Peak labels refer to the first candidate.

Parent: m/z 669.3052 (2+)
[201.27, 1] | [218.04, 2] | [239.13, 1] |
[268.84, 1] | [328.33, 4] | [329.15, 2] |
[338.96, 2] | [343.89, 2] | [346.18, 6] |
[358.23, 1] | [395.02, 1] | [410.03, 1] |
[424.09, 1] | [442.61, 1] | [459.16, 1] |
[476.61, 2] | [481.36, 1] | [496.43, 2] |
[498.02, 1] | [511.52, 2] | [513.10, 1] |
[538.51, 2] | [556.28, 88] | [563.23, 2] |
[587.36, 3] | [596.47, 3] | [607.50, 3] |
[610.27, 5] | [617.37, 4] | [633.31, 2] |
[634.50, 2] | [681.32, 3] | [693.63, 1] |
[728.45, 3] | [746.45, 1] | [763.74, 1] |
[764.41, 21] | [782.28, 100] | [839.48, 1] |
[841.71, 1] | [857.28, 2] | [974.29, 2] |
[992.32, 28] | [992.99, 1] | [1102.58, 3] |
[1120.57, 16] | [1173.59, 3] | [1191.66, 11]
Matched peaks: 218.04 is y2, 346.18 is y3, 556.28 is y5, 728.45 is y7, 857.28 is y8, 610.27 is b5, 681.32 is b6, 782.28 is b7, 992.32 is b9, 1120.57 is b10, 1191.66 is b11, 328.33 is y3-18, 764.41 is b7-18, 1102.58 is b10-18
Ranking:
1) M[Oxidation]GFEEATPIQAQ | almost certain
PTMs: oxidation on M1
Chemical formula: C57H88N14O21S
Calculated monoisotopic mass: 1336.5969 Da
Mass error: -0.8 ppm
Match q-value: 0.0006
Protein: DEAD-box ATP-dependent RNA helicase CshA (cshA, P96614)
Species: Bacillus subtilis
Measured neutral mass: 1336.596 Da
Residues the ladder does not order: M1-E4, P8-I9

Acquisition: The sample was prepared from Bacillus subtilis subsp. subtilis str. 168. The study looks for new ribosome rescue factors in Bacillus subtilis and identifies YlmH as a ribosome-associated quality control factor. Proteomics of anti-FLAG pull-downs (YlmH-FLAG, other tagged proteins and an untagged control) confirmed that YlmH co-purifies with 50S ribosomal subunit proteins. The sample: strain: 168; material: cells; medium: LB; extract: anti-FLAG affinity pull-down, in-gel tryptic digest. Proteolysis: trypsin. The mass spectrometer used for acquisition was Q Exactive Plus. Low-resolution MS/MS; allow 0.5 m/z on fragment masses.